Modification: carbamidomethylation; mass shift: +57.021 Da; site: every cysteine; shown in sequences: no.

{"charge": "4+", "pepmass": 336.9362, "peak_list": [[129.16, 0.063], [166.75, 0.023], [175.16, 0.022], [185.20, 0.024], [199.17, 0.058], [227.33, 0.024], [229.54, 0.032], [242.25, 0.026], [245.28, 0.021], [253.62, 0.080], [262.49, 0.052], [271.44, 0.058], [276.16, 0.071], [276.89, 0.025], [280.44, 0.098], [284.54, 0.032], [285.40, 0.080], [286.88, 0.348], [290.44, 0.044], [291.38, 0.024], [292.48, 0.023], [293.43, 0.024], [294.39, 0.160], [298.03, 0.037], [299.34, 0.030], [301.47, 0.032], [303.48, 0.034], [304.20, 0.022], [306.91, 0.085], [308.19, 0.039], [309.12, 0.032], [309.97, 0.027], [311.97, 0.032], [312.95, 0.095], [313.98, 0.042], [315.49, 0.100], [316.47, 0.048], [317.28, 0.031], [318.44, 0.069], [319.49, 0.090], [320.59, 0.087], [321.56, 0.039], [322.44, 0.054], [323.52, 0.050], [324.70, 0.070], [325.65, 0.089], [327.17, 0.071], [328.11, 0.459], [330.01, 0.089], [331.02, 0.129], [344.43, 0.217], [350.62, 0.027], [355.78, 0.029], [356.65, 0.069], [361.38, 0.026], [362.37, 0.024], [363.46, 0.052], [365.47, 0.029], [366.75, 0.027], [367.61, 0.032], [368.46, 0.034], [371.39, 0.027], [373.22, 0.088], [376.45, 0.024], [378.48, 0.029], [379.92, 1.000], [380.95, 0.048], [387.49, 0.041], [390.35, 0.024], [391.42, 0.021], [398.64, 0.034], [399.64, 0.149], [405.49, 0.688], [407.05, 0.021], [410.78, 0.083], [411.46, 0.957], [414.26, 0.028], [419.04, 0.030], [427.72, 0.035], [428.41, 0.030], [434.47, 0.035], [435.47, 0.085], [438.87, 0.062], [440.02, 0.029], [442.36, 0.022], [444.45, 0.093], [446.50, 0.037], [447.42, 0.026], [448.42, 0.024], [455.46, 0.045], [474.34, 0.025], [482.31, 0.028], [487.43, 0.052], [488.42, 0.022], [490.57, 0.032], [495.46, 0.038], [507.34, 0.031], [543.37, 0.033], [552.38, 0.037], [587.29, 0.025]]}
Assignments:
175.16 → y1 +R
331.02 → y2 +R
286.88 → y4^2 +LQ
344.43 → y5^2 +D
379.92 → y6^2 +A
253.62 → y6^3
444.45 → y7^2 +E
325.65 → y8^3 +S
411.46 → y10^3 +KE
242.25 → b2 +LK
587.29 → b5 +ESE
294.39 → b5^2
330.01 → b6^2 +A
Sequences that fit:
#1 LKESEADLQRR (0.99)
PTMs: none
Molecular formula: C55H97N19O20
Monoisotopic mass: 1343.7157 Da
Backbone bonds with an ion: 9 of 10
Precursor neutral mass: 1343.716 Da

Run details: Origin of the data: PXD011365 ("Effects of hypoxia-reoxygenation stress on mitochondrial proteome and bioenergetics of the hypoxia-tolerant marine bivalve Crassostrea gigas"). The sample under study is from Magallana gigas. Recorded for this sample: material: gill mitochondria; extract: phosphoprotein-enriched mitochondrial proteins. Digest: trypsin. MS2 resolution: low (0.5 m/z tolerance).